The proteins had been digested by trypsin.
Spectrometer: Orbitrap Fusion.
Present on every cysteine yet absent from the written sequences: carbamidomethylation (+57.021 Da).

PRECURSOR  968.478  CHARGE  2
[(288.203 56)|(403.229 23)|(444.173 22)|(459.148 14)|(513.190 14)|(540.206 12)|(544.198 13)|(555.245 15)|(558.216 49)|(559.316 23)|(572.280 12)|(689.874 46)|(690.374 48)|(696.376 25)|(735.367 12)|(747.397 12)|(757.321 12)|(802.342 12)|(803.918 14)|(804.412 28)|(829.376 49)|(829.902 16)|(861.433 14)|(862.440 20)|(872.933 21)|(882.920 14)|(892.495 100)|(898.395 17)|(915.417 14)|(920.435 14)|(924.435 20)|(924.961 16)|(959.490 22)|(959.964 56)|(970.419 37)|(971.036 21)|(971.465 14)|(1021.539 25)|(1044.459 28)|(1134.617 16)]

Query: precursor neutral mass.
M = (m/z − 1.00728) × 2 = 1934.941 Da.

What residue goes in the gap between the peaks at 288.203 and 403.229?
Here the gap is 115.026, a match for aspartate (D) with its residue mass of 115.027.

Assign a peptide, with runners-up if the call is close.
VDDNNPFLEPVHGVDLR
Probability correct: 99%

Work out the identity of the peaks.
288.20 [y2]; 403.23 [y3]; 444.17 [b4]; 459.15 [int. DDNN]; 540.21 [b5-H2O]; 558.22 [b5]; 559.32 [y5]; 689.87 [y12++]; 690.37 [y12++ iso1]; 696.38 [y6]; 802.34 [b7]; 803.92 [y14++]; 861.43 [y15++]; 892.50 [y8]; 898.40 [b8-NH3]; 915.42 [b8]; 959.96 [prec-NH3++]; 1021.54 [y9]; 1044.46 [b9]; 1134.62 [y10]

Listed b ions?
b4, b5, b7, b8 and b9.

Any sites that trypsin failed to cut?
Zero.

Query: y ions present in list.
y2, y3, y5, y6, y8, y9, y10, y12, y14 and y15.